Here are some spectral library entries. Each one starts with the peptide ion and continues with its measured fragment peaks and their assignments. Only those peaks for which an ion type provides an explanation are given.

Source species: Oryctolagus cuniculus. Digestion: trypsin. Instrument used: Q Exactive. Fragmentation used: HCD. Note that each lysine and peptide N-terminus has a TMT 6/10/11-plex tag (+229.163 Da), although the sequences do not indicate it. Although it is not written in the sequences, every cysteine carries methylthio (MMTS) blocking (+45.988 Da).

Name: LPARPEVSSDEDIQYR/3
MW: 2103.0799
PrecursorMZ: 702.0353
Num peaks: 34
101.071 30 Imm-Q
102.055 10 Imm-E
112.087 19 Imm-R-NH3
136.076 22 Imm-Y
158.092 19 y1-NH3+
169.097 11 internal PA
175.119 53 y1+
199.108 17 internal PE-CO
227.102 26 internal PE
230.170 100 cleaved tag
242.148 8 internal IQ
315.260 32 a1+
321.155 24 y2-NH3+
325.198 9 internal PAR
334.225 13 b4++
338.181 21 y2+
343.254 58 b1+
447.273 10 b6++
466.242 12 y3+
511.344 8 b3+
551.290 8 internal PARPE
579.325 60 y4+
641.352 31 b10++
650.417 29 b4-NH3+
694.350 7 y5+
763.388 70 b12++
819.930 8 b13++
823.395 31 y6+
876.513 8 b6-NH3+
881.422 20 y15++
1025.452 10 y8+
1112.484 18 y9+
1211.544 12 y10+
1437.637 17 y12+
Assignment confidence: very strong, 99%

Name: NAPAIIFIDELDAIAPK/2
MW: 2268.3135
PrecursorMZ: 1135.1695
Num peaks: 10
230.170 57 cleaved tag
344.213 64 b1+
376.274 20 y1+
387.255 31 a2+
415.250 40 b2+
473.328 100 y2+
544.364 50 y3+
583.339 36 b4+
696.424 45 b5+
809.505 33 b6+
Assignment confidence: very strong, 99%

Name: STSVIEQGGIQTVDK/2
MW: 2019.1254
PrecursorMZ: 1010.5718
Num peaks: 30
101.072 6 Imm-Q
230.170 100 cleaved tag
289.206 7 a1+
317.202 14 b1+
376.276 87 y1+
390.253 10 a2+
418.249 13 b2+
477.286 7 a3+
491.302 17 y2+
505.282 51 b3+
576.357 28 a4+
586.339 12 b4-H2O+
590.371 8 y3+
604.351 50 b4+
691.416 11 y4+
717.433 27 b5+
802.444 8 y5-NH3+
818.479 10 a6+
819.475 12 y5+
846.477 30 b6+
974.534 12 b7+
989.576 10 y7+
1001.563 9 prec-H2O++
1046.607 11 y8+
1088.578 14 b9+
1174.656 14 y9+
1303.703 11 y10+
1329.711 7 b11+
1412.755 7 b12-H2O+
1416.779 13 y11+
Assignment confidence: very strong, 99%